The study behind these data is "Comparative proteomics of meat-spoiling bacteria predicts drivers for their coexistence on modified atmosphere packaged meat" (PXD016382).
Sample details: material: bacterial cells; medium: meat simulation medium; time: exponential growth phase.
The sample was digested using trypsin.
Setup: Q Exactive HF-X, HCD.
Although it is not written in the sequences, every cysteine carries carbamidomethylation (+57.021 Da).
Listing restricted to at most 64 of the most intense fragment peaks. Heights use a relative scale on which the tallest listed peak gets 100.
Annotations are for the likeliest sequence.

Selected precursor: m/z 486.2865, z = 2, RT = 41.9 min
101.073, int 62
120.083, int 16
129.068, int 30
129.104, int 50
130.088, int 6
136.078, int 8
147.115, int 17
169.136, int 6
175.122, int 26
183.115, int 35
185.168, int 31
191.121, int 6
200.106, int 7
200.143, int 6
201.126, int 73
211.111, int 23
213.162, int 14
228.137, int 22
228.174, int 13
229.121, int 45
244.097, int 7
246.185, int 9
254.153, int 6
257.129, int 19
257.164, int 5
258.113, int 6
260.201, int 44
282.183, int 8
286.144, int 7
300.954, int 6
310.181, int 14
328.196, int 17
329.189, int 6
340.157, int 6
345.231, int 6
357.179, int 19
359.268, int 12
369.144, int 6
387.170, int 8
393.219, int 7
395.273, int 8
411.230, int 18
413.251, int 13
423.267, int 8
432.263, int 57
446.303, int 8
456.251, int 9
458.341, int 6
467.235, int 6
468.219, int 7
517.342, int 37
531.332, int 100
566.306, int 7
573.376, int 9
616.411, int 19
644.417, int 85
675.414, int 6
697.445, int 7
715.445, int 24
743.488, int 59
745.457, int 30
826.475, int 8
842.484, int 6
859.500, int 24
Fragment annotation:
a2: 101.073
y2: 260.201
b2: 129.068
y7: 715.445
b3: 257.129
y3: 359.268
y8-NH3: 826.475
y4: 458.341
Potential peptides:
1) GAQAAN[Deamidated]VVKL: likely